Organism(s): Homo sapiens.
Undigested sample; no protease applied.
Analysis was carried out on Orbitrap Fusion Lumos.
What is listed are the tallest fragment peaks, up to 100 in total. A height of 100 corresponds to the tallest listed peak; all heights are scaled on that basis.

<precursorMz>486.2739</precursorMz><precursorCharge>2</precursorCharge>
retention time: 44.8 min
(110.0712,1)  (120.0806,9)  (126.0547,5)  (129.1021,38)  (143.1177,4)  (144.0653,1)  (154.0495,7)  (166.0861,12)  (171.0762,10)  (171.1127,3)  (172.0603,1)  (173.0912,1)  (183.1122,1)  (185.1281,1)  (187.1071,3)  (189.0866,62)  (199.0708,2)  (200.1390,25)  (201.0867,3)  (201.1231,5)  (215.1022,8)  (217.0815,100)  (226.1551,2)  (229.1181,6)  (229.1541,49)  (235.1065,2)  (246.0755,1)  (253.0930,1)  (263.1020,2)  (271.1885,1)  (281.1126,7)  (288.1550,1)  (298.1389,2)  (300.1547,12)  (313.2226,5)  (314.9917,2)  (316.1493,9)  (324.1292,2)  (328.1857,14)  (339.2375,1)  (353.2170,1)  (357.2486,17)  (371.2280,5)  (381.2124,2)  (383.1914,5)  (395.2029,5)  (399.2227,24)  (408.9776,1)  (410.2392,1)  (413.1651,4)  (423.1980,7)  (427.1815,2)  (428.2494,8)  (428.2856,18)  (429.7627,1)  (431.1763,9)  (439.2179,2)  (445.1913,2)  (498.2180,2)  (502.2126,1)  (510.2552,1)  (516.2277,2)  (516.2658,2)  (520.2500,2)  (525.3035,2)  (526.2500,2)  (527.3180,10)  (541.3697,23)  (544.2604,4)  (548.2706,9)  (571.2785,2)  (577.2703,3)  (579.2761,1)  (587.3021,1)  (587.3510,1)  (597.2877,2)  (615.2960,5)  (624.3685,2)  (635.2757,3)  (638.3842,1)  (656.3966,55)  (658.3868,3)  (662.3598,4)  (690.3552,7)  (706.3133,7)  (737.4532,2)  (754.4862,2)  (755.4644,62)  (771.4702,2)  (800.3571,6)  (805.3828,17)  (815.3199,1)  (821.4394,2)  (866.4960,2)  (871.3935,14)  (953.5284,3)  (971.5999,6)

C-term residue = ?
Leucine or isoleucine, i.e. L/I.

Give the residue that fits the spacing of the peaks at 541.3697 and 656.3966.
Measured gap 115.0269 versus residue mass 115.0269: a match to aspartate (D).

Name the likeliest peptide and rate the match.
SEVDLAKPL, probability 99%

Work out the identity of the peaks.
229.1541 y2+, 357.2486 y3+, 428.2856 y4+, 541.3697 y5+, 271.1885 y5++, 656.3966 y6+, 755.4644 y7+, 217.0815 b2+, 316.1493 b3+, 431.1763 b4+, 544.2604 b5+, 615.2960 b6+, 339.2375 y3-H2O+, 638.3842 y6-H2O+, 737.4532 y7-H2O+, 866.4960 y8-H2O+, 199.0708 b2-H2O+, 298.1389 b3-H2O+, 413.1651 b4-H2O+, 526.2500 b5-H2O+, 597.2877 b6-H2O+, 189.0866 a2+, 288.1550 a3+, 516.2658 a5+, 587.3021 a6+, 185.1281 int LA, 187.1071 int VD-CO, 200.1390 int AK, 201.1231 int EV-CO, 215.1022 int VD, 226.1551 int KP, 229.1181 int EV, 300.1547 int DLA, 313.2226 int LAK, 328.1857 int VDL, 399.2227 int VDLA, 428.2494 int DLAK
Probable second peptide in the scan: VADHPGIDF/2 at m/z 485.74, with 166.0861 y1+, 171.1127 b2+, 281.1126 y2+, 423.1980 b4+, 520.2500 b5+, 548.2706 y5+, 577.2703 b6+, 690.3552 b7+, 800.3571 y7+, 805.3828 b8+, 871.3935 y8+